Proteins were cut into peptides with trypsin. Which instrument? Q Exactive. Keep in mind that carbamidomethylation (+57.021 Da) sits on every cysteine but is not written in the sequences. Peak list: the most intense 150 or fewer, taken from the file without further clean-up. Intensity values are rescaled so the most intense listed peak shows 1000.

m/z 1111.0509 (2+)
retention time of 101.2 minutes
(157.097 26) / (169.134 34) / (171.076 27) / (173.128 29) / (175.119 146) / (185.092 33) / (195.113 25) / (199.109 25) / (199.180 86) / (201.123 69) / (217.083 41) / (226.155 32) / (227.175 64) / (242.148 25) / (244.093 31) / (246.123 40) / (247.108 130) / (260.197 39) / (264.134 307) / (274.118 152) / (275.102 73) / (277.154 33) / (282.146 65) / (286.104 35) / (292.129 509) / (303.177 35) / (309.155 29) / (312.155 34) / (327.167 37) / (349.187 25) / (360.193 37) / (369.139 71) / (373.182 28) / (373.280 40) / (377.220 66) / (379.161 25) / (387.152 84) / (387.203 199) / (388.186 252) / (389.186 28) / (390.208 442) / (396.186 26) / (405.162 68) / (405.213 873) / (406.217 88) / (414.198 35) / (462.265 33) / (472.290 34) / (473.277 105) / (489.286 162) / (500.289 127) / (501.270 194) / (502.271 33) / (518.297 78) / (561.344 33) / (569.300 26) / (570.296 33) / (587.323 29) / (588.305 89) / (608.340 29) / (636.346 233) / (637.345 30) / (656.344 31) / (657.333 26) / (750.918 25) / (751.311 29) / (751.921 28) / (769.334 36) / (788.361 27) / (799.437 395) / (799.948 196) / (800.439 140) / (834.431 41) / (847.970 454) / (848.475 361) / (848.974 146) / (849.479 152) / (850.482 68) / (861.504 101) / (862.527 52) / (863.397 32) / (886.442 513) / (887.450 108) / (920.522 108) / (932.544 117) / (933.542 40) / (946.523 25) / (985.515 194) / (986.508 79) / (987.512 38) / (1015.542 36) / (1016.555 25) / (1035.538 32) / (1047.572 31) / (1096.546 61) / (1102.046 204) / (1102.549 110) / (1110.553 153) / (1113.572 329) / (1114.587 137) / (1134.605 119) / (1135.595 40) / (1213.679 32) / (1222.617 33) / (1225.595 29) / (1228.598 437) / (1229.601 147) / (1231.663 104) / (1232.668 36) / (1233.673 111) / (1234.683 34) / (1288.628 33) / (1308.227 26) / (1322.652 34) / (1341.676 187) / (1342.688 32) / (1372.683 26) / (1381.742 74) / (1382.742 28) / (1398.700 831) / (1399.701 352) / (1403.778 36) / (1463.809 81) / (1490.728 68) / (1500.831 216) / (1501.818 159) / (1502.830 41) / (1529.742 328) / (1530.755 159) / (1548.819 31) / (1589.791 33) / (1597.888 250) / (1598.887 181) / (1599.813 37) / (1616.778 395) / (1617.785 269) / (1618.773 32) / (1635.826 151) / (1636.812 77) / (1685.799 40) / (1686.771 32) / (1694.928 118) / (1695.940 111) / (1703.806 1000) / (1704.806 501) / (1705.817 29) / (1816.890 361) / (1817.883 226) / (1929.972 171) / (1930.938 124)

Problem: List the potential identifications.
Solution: QYLISSMGLDQVSYFVSQR
How sure: high

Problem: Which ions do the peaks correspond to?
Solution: 173.128 (IS-CO internal); 175.119 (y1); 199.180 (LI-CO internal); 201.123 (IS internal); 227.175 (LI internal); 244.093 (DQ internal); 264.134 (a2); 274.118 (b2-H2O); 275.102 (b2-NH3); 277.154 (YL internal); 292.129 (b2); 303.177 (y2); 373.182 (y3-NH3); 377.220 (a3); 387.203 (b3-H2O); 388.186 (b3-NH3); 389.186 (SMGL internal); 390.208 (y3); 405.213 (b3); 406.217 (b3 13C); 414.198 (GLDQ internal); 500.289 (b4-H2O); 501.270 (b4-NH3); 502.271 (b4-NH3 13C); 518.297 (b4); 587.323 (b5-H2O); 588.305 (b5-NH3); 636.346 (y5); 637.345 (y5 13C); 863.397 (b8-NH3); 886.442 (y7); 887.450 (y7 13C); 985.515 (y8); 1096.546 (y9-NH3); 1102.046 (prec-H2O^2); 1102.549 (prec-H2O^2 13C); 1113.572 (y9); 1228.598 (y10); 1229.601 (y10 13C); 1341.676 (y11); 1342.688 (y11 13C); 1398.700 (y12); 1399.701 (y12 13C); 1529.742 (y13); 1530.755 (y13 13C); 1616.778 (y14); 1617.785 (y14 13C); 1685.799 (y15-H2O); 1686.771 (y15-NH3); 1703.806 (y15); 1704.806 (y15 13C); 1705.817 (y15 13C2); 1816.890 (y16); 1817.883 (y16 13C); 1929.972 (y17)

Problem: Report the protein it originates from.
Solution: DUF4139 domain-containing protein (MXAN_0657, Q1DEJ8), residues 554 to 572.

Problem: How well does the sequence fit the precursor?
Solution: By calculation the m/z is 1111.0515, which means an error of -0.6 ppm.

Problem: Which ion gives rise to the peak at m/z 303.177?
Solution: The ion y2 gives the peak at m/z 303.177; it corresponds to the last 2 residues (QR), charge 1+.

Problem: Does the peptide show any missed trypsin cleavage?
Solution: None.